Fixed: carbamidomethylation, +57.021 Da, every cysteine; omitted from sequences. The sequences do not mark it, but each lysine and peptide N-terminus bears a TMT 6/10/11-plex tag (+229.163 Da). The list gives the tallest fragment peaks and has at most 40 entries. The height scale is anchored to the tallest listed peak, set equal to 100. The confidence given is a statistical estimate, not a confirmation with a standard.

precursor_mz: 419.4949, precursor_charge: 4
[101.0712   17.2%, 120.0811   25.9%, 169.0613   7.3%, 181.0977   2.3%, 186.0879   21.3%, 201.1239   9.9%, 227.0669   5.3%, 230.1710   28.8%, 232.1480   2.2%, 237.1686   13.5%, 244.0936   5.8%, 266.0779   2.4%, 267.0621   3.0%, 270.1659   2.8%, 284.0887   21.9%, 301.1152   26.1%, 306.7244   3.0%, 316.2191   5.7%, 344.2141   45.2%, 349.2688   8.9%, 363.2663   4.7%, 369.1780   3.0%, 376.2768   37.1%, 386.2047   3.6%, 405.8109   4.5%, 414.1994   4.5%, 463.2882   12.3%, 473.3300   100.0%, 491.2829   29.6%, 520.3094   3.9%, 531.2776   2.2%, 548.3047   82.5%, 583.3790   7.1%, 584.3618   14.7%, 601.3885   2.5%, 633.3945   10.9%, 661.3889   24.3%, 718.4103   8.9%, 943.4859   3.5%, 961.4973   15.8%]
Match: NFGIGQDIQPK
Conf.: high, 99%
Modified residues: only the fixed ones | Formula: C70[13C]8H125N17[15N]2O21 | Precursor error: -0.1 ppm | Explained intensity: 87% | Cleavages seen: 9 of 10 | Source protein: Large ribosomal subunit protein eL8 (RPL7A, P62424) | Residues: 38-48 | Observed mass: 1673.950 Da
Annotation:
* 376.2768 = y(1)
* 473.3300 = y(2)
* 237.1686 = y(2)++
* 601.3885 = y(3)
* 344.2141 = b(1)
* 491.2829 = b(2)
* 548.3047 = b(3)
* 661.3889 = b(4)
* 718.4103 = b(5)
* 961.4973 = b(7)
* 583.3790 = y(3)-H2O
* 584.3618 = y(3)-NH3
* 531.2776 = b(3)-NH3
* 943.4859 = b(7)-H2O
* 316.2191 = a(1)
* 463.2882 = a(2)
* 520.3094 = a(3)
* 633.3945 = a(4)
* 186.0879 = internal GQ
* 244.0936 = internal QD
* 301.1152 = internal GQD
* 414.1994 = internal IGQD
* 101.0712 = Q immonium
* 120.0811 = F immonium
* 230.1710 = intact tag

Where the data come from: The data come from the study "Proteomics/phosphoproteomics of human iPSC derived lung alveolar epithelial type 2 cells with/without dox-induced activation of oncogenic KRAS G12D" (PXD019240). The sample is from Homo sapiens. Sample details: strain: iPSC line with NKX2-1 GFP and SFTPC tdTomato reporters; material: iPSC-derived alveolar epithelial type 2 cells; genotype: doxycycline-inducible KRAS G12D in AAVS1; extract: whole proteome; tmt mix: doxycycline vs vehicle. The digestion used trypsin. What were the spectra measured on? Q Exactive HF-X. Fragment peaks have been charge-reduced to 1+ wherever their charge could be determined.